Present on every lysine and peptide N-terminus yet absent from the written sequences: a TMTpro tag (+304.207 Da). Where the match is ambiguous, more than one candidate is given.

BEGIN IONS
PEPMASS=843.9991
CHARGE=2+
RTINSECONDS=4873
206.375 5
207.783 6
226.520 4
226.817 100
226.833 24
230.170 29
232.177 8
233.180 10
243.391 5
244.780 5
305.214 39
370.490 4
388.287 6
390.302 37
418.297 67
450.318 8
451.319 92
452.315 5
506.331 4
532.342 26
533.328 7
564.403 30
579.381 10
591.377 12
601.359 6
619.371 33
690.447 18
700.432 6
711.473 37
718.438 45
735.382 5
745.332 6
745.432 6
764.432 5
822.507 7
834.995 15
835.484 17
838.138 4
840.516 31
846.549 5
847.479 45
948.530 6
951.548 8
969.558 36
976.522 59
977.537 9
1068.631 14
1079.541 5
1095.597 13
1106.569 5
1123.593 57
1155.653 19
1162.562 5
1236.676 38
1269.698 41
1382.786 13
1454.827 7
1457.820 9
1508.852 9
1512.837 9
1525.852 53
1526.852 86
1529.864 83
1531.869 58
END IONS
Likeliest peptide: INSVEEFIK
Reliability: almost certain, 99%
Chemical formula: C65[13C]14H129N13[15N]4O22; Precursor mass error: -0.8 ppm; From protein: Small ribosomal subunit protein bS1 (rpsA, Q6MP05); Protein positions: 521-529; Taxon: Bdellovibrio bacteriovorus
Assigned peaks: intact tag at 305.21 | a1 at 390.30 | b1 at 418.30 | y1 at 451.32 | b2 at 532.34 | y2 at 564.40 | a3 at 591.38 | b3-H2O at 601.36 | b3 at 619.37 | a4 at 690.45 | b4-H2O at 700.43 | y3 at 711.47 | b4 at 718.44 | y4-H2O at 822.51 | precursor-H2O++ at 835.00 | precursor-NH3++ at 835.48 | y4 at 840.52 | b5 at 847.48 | a6 at 948.53 | y5-H2O at 951.55 | y5 at 969.56 | b6 at 976.52 | y6 at 1068.63 | a7 at 1095.60 | b7-NH3 at 1106.57 | b7 at 1123.59 | y7 at 1155.65 | b8 at 1236.68 | y8 at 1269.70

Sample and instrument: Proteolysis: trypsin. Measured on Orbitrap Fusion Lumos.